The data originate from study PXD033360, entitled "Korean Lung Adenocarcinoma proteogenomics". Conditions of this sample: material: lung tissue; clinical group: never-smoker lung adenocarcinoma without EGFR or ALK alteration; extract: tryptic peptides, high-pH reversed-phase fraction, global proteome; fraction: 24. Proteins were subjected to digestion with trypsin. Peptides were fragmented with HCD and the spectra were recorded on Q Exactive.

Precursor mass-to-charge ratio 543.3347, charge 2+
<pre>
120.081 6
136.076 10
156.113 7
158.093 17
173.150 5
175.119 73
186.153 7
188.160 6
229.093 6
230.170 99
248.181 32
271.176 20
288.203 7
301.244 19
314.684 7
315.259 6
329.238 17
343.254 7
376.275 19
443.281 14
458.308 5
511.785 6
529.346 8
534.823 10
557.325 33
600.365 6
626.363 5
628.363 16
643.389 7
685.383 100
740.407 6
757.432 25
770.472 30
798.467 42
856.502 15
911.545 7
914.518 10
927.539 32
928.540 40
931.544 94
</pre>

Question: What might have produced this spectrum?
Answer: [+229.1629]-VNNAGILR
Reliability: secure

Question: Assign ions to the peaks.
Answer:
- 158.093: y_1-NH3
- 175.119: y_1
- 229.093: NN internal
- 230.170: cleaved tag
- 271.176: y_2-NH3
- 288.203: y_2
- 301.244: a_1
- 329.238: b_1
- 443.281: b_2
- 458.308: y_4
- 529.346: y_5
- 534.823: prec-NH3 2+
- 557.325: b_3
- 600.365: a_4
- 626.363: y_6-NH3
- 628.363: b_4
- 643.389: y_6
- 685.383: b_5
- 740.407: y_7-NH3
- 757.432: y_7
- 770.472: a_6
- 798.467: b_6
- 911.545: b_7

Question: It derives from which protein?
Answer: Peroxisomal multifunctional enzyme type 2 (HSD17B4, P51659), residues 97 to 104.